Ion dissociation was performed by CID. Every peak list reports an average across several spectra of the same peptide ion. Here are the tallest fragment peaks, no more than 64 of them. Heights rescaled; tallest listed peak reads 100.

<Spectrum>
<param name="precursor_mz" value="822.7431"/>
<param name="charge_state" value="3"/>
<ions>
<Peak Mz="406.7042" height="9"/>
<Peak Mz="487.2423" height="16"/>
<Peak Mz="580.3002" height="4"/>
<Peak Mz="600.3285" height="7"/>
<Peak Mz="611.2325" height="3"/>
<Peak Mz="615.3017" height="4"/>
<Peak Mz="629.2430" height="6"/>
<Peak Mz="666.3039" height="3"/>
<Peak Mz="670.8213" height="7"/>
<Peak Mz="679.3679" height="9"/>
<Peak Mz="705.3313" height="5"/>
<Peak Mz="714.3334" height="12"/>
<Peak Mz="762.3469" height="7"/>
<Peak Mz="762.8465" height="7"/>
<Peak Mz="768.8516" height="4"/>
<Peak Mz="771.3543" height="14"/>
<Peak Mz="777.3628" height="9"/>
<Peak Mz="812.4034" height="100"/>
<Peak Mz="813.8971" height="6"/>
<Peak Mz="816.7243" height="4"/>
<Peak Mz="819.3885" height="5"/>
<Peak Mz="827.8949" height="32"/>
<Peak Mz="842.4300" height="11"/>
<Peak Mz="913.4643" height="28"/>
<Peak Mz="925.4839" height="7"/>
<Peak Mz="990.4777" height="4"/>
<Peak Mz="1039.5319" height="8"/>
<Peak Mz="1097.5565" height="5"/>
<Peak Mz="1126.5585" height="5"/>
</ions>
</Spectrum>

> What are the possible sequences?
SLEHLVYAPSDQSNIPDLPNEK - confident

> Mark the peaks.
406.7042 y7^2+, 487.2423 y4, 580.3002 b5, 600.3285 y5, 629.2430 int(PSDQSN), 666.3039 int(PDLPNE), 670.8213 b12^2+, 679.3679 b6, 705.3313 b13-18^2+, 714.3334 b13^2+, 762.3469 b14-18^2+, 762.8465 b14-17^2+, 768.8516 y14-17^2+, 771.3543 b14^2+, 777.3628 y14^2+, 812.4034 y7, 816.7243 parent-18^3+, 819.3885 b15-17^2+, 827.8949 b15^2+, 842.4300 b7, 913.4643 b8, 925.4839 y8, 990.4777 b18^2+, 1039.5319 y9, 1097.5565 b10, 1126.5585 y10

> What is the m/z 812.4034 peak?
The ion y7 gives the peak at m/z 812.4034; it corresponds to the last 7 residues (PDLPNEK), charge 1+.

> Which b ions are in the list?
b5, b6, b7, b8, b10, b12, b13, b14, b15 and b18.

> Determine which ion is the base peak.
m/z 812.4034 = y7; the last 7 residues (PDLPNEK), charge 1+.

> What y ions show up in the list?
y4, y5, y7, y8, y9, y10 and y14.